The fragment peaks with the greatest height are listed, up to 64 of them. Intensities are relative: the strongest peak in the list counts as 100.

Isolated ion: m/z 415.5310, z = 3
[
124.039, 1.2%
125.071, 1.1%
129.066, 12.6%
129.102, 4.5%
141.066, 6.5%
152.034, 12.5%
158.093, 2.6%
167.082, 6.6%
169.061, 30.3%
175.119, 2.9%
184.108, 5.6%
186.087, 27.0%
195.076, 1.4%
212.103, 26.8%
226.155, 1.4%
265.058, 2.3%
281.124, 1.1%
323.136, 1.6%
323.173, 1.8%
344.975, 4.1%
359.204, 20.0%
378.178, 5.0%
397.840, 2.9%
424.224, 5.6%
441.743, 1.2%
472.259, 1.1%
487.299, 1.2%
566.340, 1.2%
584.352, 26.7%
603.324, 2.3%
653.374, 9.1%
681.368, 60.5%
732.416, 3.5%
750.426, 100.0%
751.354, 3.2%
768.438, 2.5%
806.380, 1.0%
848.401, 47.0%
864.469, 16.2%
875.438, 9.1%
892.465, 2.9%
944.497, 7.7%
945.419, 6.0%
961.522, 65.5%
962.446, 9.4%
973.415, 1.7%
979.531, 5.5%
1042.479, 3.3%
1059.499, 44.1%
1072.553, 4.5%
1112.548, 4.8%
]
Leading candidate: GQPNPS(+79.97)PKPSR
Posterior probability: 99%
PTMs: phosphorylation on S6
Calculated monoisotopic mass: 1243.5711 Da
Precursor mass error: +0.1 ppm
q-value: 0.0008
Protein: Dynamin (A0A913XLU4)
Position in protein: 760-770
Order not fixed by the main ion series: G1-Q2, P9-S10
Peaks accounted for: 158.093 -> a2, 169.061 -> b2-NH3, 175.119 -> y1, 184.108 -> internal PN-CO, 186.087 -> b2, 212.103 -> internal PN, 226.155 -> internal PK, 265.058 -> internal PS(+79.97), 359.204 -> y3, 487.299 -> y4, 566.340 -> y5-H2O, 584.352 -> y5, 653.374 -> y6-H3PO4, 750.426 -> y7-H3PO4, 751.354 -> y6, 848.401 -> y7, 864.469 -> y8-H3PO4, 945.419 -> y8-NH3, 961.522 -> y9-H3PO4, 962.446 -> y8, 1042.479 -> y9-NH3, 1059.499 -> y9

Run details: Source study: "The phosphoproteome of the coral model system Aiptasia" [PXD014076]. The biological source of the sample is Exaiptasia diaphana. Sample details: material: whole anemones; extract: TiO2 phosphopeptide enrichment after high pH fractionation. Protease used: trypsin. Fragment peaks have been charge-reduced to 1+ wherever their charge could be determined.